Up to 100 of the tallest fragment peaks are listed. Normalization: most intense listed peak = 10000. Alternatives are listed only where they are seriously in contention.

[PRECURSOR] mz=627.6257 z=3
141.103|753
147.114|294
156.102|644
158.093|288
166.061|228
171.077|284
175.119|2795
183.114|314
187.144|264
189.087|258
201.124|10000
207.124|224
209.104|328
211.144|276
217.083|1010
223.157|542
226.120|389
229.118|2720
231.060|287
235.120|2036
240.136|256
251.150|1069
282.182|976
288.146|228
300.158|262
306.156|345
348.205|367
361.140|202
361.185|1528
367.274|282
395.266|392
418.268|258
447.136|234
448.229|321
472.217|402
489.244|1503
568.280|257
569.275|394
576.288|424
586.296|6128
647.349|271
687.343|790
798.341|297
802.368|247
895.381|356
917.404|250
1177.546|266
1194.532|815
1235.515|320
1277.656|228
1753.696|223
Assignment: DIAPHLTTDDDTPQGER
Match confidence: almost certain, 99%
PTMs: none; Formula: C77H121N23O32; Cleavages seen: 10 of 16; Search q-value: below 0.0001; Protein: Glycerol-3-phosphate dehydrogenase [NAD(P)+] (gpsA, A0AAJ5SL08); Precursor neutral mass: 1879.855 Da
Peak assignments:
  158.093 y1-NH3
  175.119 y1
  189.087 TD-CO internal
  201.124 a2
  207.124 PH-CO internal
  217.083 TD internal
  223.157 HL-CO internal
  226.120 PQ internal
  229.118 b2
  231.060 DD internal
  235.120 PH internal
  251.150 HL internal
  282.182 IAP internal
  300.158 b3
  306.156 APH internal
  348.205 PHL internal
  361.185 y3
  447.136 TDDD internal
  472.217 y4-NH3
  489.244 y4
  568.280 y5-H2O
  569.275 y5-NH3
  586.296 y5
  647.349 b6
  687.343 y6
  802.368 y7
  917.404 y8
  1194.532 b11

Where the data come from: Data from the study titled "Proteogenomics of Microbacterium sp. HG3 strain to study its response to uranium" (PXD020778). The sample was sourced from Microbacterium sp. Experimental condition: strain: HG3. Protein digestion was performed with trypsin. The instrument in this experiment was Q Exactive HF.